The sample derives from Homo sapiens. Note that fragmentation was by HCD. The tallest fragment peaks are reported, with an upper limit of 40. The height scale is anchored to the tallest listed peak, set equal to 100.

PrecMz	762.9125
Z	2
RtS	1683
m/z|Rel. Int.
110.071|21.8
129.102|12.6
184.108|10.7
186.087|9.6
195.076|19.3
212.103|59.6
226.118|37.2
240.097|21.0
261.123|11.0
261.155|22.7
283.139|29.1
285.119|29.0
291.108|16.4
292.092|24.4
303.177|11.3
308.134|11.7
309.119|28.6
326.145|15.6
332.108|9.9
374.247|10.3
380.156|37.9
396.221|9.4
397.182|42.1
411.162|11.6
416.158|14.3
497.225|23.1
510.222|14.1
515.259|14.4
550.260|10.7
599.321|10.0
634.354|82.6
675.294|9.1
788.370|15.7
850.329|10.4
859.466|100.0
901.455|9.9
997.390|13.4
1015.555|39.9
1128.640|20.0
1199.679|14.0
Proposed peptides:
1. NPNAIGVPQPYLNK (very strong, 99%)
Molecular formula: C69H109N19O20
Theoretical neutral mass: 1523.8096 Da
Matched intensity: 69%
Backbone bonds with an ion: 7 of 13
Species: Homo sapiens
Observed mass: 1523.810 Da
Stretches of unproven order: N1-P2, G6-V7, P8-Q9, P10-L12, N13-K14
Ion assignments: 859.466 = y7, 634.354 = y5, 212.103 = b2, 397.182 = b4, 1015.555 = y9, 380.156 = b4-NH3, 226.118 = internal PQ, 283.139 = internal PNA, 309.119 = b3-NH3, 261.155 = y2, 1128.640 = y10, 195.076 = b2-NH3, 326.145 = b3, 1199.679 = y11, 129.102 = y1-H2O, 308.134 = b3-H2O, 261.123 = internal PY, 550.260 = b6-NH3, 184.108 = a2, 599.321 = internal PQPYL, 186.087 = internal NA, 396.221 = internal PNAI